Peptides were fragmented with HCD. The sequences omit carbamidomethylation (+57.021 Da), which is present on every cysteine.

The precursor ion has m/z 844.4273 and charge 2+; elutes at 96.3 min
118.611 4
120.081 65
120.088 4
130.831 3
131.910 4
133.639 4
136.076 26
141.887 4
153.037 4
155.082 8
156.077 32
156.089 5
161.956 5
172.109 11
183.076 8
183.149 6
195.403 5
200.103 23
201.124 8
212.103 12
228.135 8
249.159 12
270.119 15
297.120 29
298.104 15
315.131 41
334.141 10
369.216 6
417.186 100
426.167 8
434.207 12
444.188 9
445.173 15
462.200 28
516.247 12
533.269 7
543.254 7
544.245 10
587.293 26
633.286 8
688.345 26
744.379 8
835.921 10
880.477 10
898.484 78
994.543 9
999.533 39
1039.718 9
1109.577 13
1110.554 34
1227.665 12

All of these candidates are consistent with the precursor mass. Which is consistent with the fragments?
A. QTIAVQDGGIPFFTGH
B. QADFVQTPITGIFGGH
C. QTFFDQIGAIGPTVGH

Candidate B: QADFVQTPITGIFGGH. Per candidate, the matched b and y ions number 1 for A, 10 for B and 1 for C.

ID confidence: firm
Annotated peaks: y1 = 156.077; y3 = 270.119; y4 = 417.186; y6 = 587.293; y7 = 688.345; y9 = 898.484; y10 = 999.533; b2 = 200.103; b3 = 315.131; b4 = 462.200; y9-18 = 880.477; y11-18 = 1109.577; y11-17 = 1110.554; b2-17 = 183.076; b3-18 = 297.120; b3-17 = 298.104; b4-18 = 444.188; b4-17 = 445.173; b5-18 = 543.254; b5-17 = 544.245; a2 = 172.109; a4 = 434.207; parent-17^2+ = 835.921; VQ internal = 228.135; ADF internal = 334.141; PITG internal = 369.216; F immonium = 120.081